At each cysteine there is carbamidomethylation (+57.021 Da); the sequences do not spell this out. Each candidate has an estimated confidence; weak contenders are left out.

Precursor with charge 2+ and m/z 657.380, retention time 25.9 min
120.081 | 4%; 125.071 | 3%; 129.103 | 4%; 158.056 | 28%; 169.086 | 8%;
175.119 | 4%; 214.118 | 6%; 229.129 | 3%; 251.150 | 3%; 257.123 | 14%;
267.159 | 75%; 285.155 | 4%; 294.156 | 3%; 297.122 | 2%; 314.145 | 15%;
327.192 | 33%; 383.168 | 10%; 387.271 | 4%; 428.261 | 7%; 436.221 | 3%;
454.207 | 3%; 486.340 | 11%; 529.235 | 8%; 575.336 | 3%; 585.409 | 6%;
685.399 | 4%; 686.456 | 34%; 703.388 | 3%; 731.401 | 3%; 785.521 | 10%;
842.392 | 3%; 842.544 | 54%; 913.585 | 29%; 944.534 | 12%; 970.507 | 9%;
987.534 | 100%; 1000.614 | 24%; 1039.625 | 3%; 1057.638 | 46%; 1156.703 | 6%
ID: [Carbamyl]-NVGSAGVTVVIVR
Estimated confidence: 99%
Next best: none in contention
Backbone bonds with an ion: 11 of 12
Organism: Homo sapiens
Order taken from the database: I11-V12
Fragment annotation: y1 at 175.119; y3 at 387.271; y4 at 486.340; y5 at 585.409; y6 at 686.456; y7 at 785.521; y8 at 842.544; y9 at 913.585; y10 at 1000.614; y11 at 1057.638; y12 at 1156.703; b1 at 158.056; b2 at 257.123; b3 at 314.145; b6 at 529.235; y11-H2O at 1039.625; b3-NH3 at 297.122; b4-H2O at 383.168; b5-H2O at 454.207; a2 at 229.129

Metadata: Sample origin: Homo sapiens. Recorded for this sample: run type: fraction series; strain: HEK293; material: cells; fraction: 11. The proteins had been digested by trypsin. Precursor fragmentation: HCD.